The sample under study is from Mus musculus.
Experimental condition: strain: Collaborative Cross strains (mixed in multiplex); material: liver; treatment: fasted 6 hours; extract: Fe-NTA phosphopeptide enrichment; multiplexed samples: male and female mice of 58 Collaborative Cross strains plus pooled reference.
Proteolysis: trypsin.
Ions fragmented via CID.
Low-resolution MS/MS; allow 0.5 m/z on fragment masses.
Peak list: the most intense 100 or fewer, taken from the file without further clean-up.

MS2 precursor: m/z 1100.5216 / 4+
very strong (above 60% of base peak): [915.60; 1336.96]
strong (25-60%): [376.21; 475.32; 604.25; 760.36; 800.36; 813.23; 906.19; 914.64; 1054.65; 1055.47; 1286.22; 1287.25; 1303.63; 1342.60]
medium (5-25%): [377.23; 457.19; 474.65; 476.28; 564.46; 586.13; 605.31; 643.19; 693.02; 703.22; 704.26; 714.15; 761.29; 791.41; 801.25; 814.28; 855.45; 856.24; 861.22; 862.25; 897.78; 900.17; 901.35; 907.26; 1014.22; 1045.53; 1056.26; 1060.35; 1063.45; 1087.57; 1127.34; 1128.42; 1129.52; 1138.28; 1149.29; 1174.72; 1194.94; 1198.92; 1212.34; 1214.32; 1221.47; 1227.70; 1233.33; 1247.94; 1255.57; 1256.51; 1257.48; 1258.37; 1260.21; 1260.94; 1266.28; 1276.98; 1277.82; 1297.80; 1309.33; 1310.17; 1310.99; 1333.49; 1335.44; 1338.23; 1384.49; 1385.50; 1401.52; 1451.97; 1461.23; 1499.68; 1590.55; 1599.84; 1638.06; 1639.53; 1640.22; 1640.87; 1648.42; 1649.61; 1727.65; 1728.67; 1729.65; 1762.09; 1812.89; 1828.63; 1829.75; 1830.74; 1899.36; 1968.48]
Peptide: [TMT6plex]-VQGEAVSNIQENTQTPTVQEES[Phospho]EEEEVDETGVEVK[TMT6plex]
Confidence: 70%
Other contenders: [TMT6plex]-VQGEAVSNIQENTQTPT[Phospho]VQEESEEEEVDETGVEVK[TMT6plex] (prob. 10%); [TMT6plex]-VQGEAVSNIQENTQT[Phospho]PTVQEESEEEEVDETGVEVK[TMT6plex] (prob. 10%); [TMT6plex]-VQGEAVSNIQENTQTPTVQEESEEEEVDET[Phospho]GVEVK[TMT6plex] (prob. 10%)
Protein: Nascent polypeptide-associated complex subunit alpha (Naca, Q60817)
Precursor neutral mass: 4398.057 Da
Assignments, assuming the first:
376.21 → y1
475.32 → y2
604.25 → y3
703.22 → y4
760.36 → y5
1333.49 → y10
1286.22 → y20 2+
1336.96 → y21 2+
643.19 → b4
714.15 → b5
813.23 → b6
1255.57 → b10
1384.49 → b11
1599.84 → b13
1727.65 → b14
1828.63 → b15
1063.45 → b18 2+
586.13 → y3-H2O
1087.57 → y8-H2O
1138.28 → y18-H3PO4 2+
1276.98 → y20-H2O 2+
1829.75 → y31-H3PO4 2+
1054.65 → b18-H2O 2+
861.22 → y6 or y13 2+
1014.22 → b17 2+ or b8
1127.34 → b9 or b19 2+
377.23 → y1 13C
476.28 → y2 13C
605.31 → y3 13C
761.29 → y5 13C
814.28 → b6 13C
1728.67 → b14 13C